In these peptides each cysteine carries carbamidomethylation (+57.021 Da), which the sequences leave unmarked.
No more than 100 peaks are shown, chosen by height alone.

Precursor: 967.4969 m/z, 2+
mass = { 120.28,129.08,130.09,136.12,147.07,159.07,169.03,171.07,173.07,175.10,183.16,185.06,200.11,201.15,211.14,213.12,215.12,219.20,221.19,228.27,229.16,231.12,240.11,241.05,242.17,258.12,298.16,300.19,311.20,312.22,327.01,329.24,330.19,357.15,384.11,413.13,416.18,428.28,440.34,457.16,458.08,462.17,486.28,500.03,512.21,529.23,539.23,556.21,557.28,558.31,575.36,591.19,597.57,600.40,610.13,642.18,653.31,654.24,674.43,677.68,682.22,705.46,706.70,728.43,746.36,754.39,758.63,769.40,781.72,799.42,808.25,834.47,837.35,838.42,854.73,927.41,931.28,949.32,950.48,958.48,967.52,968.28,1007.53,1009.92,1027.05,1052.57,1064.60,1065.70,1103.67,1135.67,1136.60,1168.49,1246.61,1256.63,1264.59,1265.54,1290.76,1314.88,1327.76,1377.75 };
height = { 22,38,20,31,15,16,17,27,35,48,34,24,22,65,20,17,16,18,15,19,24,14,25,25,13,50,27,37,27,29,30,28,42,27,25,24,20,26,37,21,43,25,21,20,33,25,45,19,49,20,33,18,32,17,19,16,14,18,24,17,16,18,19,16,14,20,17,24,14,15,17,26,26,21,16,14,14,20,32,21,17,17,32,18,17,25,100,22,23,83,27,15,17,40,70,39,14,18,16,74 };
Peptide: EAEQVIEAGGLYVLGTER
Match confidence: 0.99
Modifications: none
Formula: C84H136N22O30
Backbone bonds with an ion: 14 of 17
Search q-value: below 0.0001
Protein's organism: Mycolicibacterium smegmatis
Peak labels: y10 (1064.60) | y11 (1135.67) | y13 (1377.75) | y12 (1264.59) | b2 (201.15) | b5 (557.28) | y1 (175.10) | b5-18 (539.23) | b4 (458.08) | b3 (330.19) | y12 iso1 (1265.54) | a2 (173.07) | b2-18 (183.16) | y5 (575.36) | y8 (950.48) | y9 (1007.53) | Imm-Y (136.12) | b3-18 (312.22) | y11 iso1 (1136.60) | y7 (837.35) | a5 (529.23) | y4 (462.17) | y6 (674.43) | y10 iso1 (1065.70) | precursor-18^2+ (958.48) | b7 (799.42) | b6-17 (653.31) | b9 (927.41)

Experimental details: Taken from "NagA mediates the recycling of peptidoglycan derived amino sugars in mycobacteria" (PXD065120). organism=Mycolicibacterium smegmatis. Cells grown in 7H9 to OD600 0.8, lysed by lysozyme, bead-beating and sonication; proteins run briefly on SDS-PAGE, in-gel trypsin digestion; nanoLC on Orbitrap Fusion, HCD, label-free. The sample: material: whole cells; medium: Middlebrook 7H9; time: mid-exponential phase (OD600 0.8); genotype: nagA deletion mutant. Protease: trypsin. Instrument of acquisition: Orbitrap Fusion. Fragment tolerance: 0.5 m/z.